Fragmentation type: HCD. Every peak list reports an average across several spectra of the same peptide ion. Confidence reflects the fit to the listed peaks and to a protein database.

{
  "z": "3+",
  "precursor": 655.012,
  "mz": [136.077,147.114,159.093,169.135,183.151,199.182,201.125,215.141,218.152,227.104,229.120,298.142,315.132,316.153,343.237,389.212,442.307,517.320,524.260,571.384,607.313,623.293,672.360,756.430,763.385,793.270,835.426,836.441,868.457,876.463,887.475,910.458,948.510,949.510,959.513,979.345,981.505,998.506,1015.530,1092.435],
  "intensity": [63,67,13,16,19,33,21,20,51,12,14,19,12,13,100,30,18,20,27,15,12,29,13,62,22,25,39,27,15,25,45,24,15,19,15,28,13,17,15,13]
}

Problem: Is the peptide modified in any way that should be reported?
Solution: No reportable modification.

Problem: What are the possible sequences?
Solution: VEKVTDYLQMGQEVPVK (confident)

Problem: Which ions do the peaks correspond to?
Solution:
  136.077 immonium Y
  147.114 y1
  201.125 a2
  229.120 b2
  298.142 int VTD-H2O
  315.132 int GQE
  316.153 int VTD
  343.237 y3
  442.307 y4
  672.360 b6
  756.430 y7
  835.426 b7
  836.441 b7 isotope
  887.475 y8
  948.510 b8
  998.506 y9-NH3
  1015.530 y9